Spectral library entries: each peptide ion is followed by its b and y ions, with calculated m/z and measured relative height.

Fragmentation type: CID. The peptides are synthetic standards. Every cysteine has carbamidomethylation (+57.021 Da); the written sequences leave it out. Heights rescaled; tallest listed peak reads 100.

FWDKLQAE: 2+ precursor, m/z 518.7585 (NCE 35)
"703.3621","100" "y6"
"334.1550","43" "b2"
"818.4196","29" "b6"
"889.4567","21" "b7"
"445.2243","18" "y7^2+"
"219.0975","15" "y2"
"588.3351","9" "y5"
"449.1819","7" "b3"
"690.3610","5" "b5"
"460.2402","4" "y4"
"577.2769","3" "b4"
"148.0604","2" "y1"
"289.1421","2" "b4^2+"
"347.1561","2" "y3"
"409.7134","1" "b6^2+"

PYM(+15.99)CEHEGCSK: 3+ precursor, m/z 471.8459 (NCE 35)
"451.1969","100" "y4"
"577.2072","46" "y9^2+"
"658.7388","37" "y10^2+"
"417.6491","11" "b6^2+"
"580.2396","10" "y5"
"234.1448","7" "y2"
"359.1529","6" "y6^2+"
"261.1234","4" "b2"
"503.6895","4" "y8^2+"
"568.1894","4" "b4"
"394.1755","2" "y3"
"408.1588","2" "b3"
"634.2125","2" "b10^2+"
"697.2320","2" "b5"
"717.2985","2" "y6"
"423.6742","1" "y7^2+"
"482.1704","1" "b7^2+"
"590.6965","1" "b9^2+"

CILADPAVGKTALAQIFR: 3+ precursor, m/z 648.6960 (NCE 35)
"835.9830","100" "y16^2+"
"779.4410","30" "y15^2+"
"686.4090","15" "y13^2+"
"743.9225","12" "y14^2+"
"274.1220","9" "b2"
"387.2061","5" "b3"
"573.2701","4" "b5"
"634.3671","4" "y5"
"552.8298","3" "y10^2+"
"563.3300","3" "y4"
"747.4512","3" "y6"
"919.5359","3" "y8"
"458.2432","2" "b4"
"599.3184","2" "b12^2+"
"818.4883","2" "y7"
"840.4284","2" "b8"
"885.4846","1" "b17^2+"
"892.5251","1" "y17^2+"

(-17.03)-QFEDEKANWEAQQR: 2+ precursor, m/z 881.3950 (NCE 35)
"1002.4752","100" "y8"
"931.4380","70" "y7"
"630.3100","57" "y10^2+"
"817.3951","46" "y6"
"631.3158","44" "y5"
"502.2732","36" "y4"
"565.7887","22" "y9^2+"
"831.3519","20" "b7"
"503.1772","16" "b4"
"632.2198","15" "b5"
"1130.5702","15" "y9"
"687.8235","12" "y11^2+"
"945.3948","12" "b8"
"1131.4741","10" "b9"
"431.2361","8" "y3"
"1260.5167","5" "b10"
"303.1775","4" "y2"
"388.1503","3" "b3"
"259.1077","2" "b2"
"466.2227","2" "y7^2+"
"752.3448","2" "y12^2+"
"760.3148","2" "b6"
"1259.6127","2" "y10"
"1331.5538","2" "b11"
"1459.6124","2" "b12"
"1587.6710","2" "b13"
"501.7412","1" "y8^2+"
"794.3392","1" "b13^2+"

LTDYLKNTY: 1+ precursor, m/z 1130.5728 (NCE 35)
"949.4989","100" "b8"
"848.4512","62" "b7"
"606.3134","53" "b5"
"525.2667","36" "y4"
"801.4141","25" "y6"
"493.2293","24" "b4"
"734.4083","23" "b6"
"638.3508","14" "y5"
"916.4411","13" "y7"
"397.1718","4" "y3"
"330.1660","3" "b3"
"1017.4888","2" "y8"

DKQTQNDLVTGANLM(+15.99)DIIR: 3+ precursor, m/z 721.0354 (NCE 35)
"993.9937","100" "b18^2+"
"560.2950","92" "y10^2+"
"663.3494","81" "y5"
"749.8784","81" "b14^2+"
"890.4764","73" "y7"
"636.3149","63" "b12^2+"
"937.4517","61" "b17^2+"
"1042.5164","60" "b9"
"1018.5350","53" "y9"
"776.4335","41" "y6"
"1119.5826","41" "y10"
"693.3364","38" "b13^2+"
"516.3140","37" "y4"
"943.4479","34" "b8"
"521.7618","28" "b9^2+"
"572.2856","26" "b10^2+"
"288.2030","25" "y2"
"601.2940","24" "b5"
"961.5135","23" "y8"
"509.7711","21" "y9^2+"
"1143.5641","17" "b10"
"823.3961","15" "b15^2+"
"600.7964","14" "b11^2+"
"445.7419","12" "y7^2+"
"472.2276","12" "b8^2+"
"830.3639","12" "b7"
"609.8292","9" "y11^2+"
"401.2871","8" "y3"
"780.9061","7" "y14^2+"
"880.9096","7" "b16^2+"
"473.2354","6" "b4"
"481.2604","6" "y8^2+"
"666.3712","6" "y12^2+"
"895.4593","6" "y16^2+"
"1271.6227","6" "b12"
"244.1292","5" "b2"
"1200.5854","5" "b11"
"388.7204","4" "y6^2+"
"1218.6511","4" "y11"
"358.1721","3" "b6^2+"
"844.9354","3" "y15^2+"
"959.4886","3" "y17^2+"
"1023.5361","3" "y18^2+"
"1385.6655","3" "b13"
"372.1878","2" "b3"
"415.6856","2" "b7^2+"

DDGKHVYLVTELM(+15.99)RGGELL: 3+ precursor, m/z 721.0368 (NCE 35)
"958.9622","100" "b17^2+"
"1015.5042","27" "b18^2+"
"837.4194","13" "b14^2+"
"894.4409","11" "b16^2+"
"644.3726","7" "y6"
"865.9302","7" "b15^2+"
"629.3091","6" "b11^2+"
"514.2640","5" "b9^2+"
"685.8512","5" "b12^2+"
"759.3689","4" "b13^2+"
"791.4080","4" "y7"
"904.4921","4" "y8"
"245.1860","3" "y2"
"564.7878","3" "b10^2+"
"452.7497","2" "y8^2+"
"464.7298","2" "b8^2+"
"488.2715","2" "y5"
"567.7948","2" "y10^2+"
"652.3049","2" "b6"
"815.3682","2" "b7"
"873.4664","2" "y15^2+"
"928.4523","2" "b8"
"966.0246","2" "y17^2+"
"1027.5208","2" "b9"
"1033.5347","2" "y9"
"1134.5823","2" "y10"
"673.8710","1" "y12^2+"

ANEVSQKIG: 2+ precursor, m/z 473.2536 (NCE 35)
"435.7376","100" "b8^2+"
"757.3839","43" "b7"
"532.3090","39" "y5"
"414.1983","26" "b4"
"631.3774","26" "y6"
"379.1956","24" "b7^2+"
"445.2769","20" "y4"
"437.7351","17" "y8^2+"
"760.4199","13" "y7"
"186.0873","11" "b2"
"315.1299","11" "b3"
"629.2889","11" "b6"
"380.7136","9" "y7^2+"
"189.1234","7" "y2"
"317.2183","7" "y3"
"316.1923","4" "y6^2+"
"501.2303","4" "b5"

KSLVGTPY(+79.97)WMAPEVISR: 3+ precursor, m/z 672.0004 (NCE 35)
"700.3988","100" "y6"
"657.8013","70" "b11^2+"
"350.7030","57" "y6^2+"
"243.1577","35" "b5^2+"
"771.4359","27" "y7"
"622.2827","21" "b10^2+"
"1314.5952","16" "b11"
"386.2216","15" "y7^2+"
"474.3035","13" "y4"
"556.7625","11" "b9^2+"
"603.3461","11" "y5"
"820.3831","10" "b14^2+"
"876.9252","9" "b15^2+"
"586.3559","8" "b6"
"1112.5176","8" "b9"
"375.2350","7" "y3"
"714.8227","7" "y11^2+"
"544.7815","5" "y9^2+"
"902.4764","5" "y8"
"1243.5581","5" "b10"
"926.4383","4" "b8"
"216.1343","3" "b2"
"262.1510","3" "y2"
"451.7419","3" "y8^2+"
"843.3915","3" "y14^2+"
"428.2867","2" "b4"
"463.7228","2" "b8^2+"
"706.3276","2" "b12^2+"
"765.3466","2" "y12^2+"
"793.8573","2" "y13^2+"
"899.9335","2" "y15^2+"
"920.4412","2" "b16^2+"
"329.2183","1" "b3"
"485.3082","1" "b5"

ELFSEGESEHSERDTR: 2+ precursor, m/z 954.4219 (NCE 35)
"1632.6772","100" "b14"
"276.1666","22" "y2"
"651.7871","22" "y11^2+"
"900.4282","22" "y7"
"889.9006","16" "y15^2+"
"1116.5028","9" "y9"
"558.7551","8" "y9^2+"
"833.3586","8" "y14^2+"
"1361.5492","8" "b12"
"547.2947","6" "y4"
"1517.6503","5" "b13"
"792.3410","4" "b7"
"1145.4746","4" "b10"
"391.1936","3" "y3"
"606.2770","3" "b5"
"759.8244","3" "y13^2+"
"867.3661","3" "b15^2+"
"1008.4156","3" "b9"
"1232.5066","3" "b11"
"1733.7249","3" "b15"
"616.7570","1" "b11^2+"
"623.2764","1" "y10^2+"
"763.3693","1" "y6"
"1029.4708","1" "y8"
"1302.5669","1" "y11"

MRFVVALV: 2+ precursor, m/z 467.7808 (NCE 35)
"409.2413","100" "b7^2+"
"817.4753","32" "b7"
"704.3912","15" "b6"
"633.3541","12" "b5"
"231.1703","7" "y2"
"302.2074","4" "y3"
"534.2857","4" "b4"
"352.6992","3" "b6^2+"
"401.2758","3" "y4"
"402.2605","1" "y7^2+"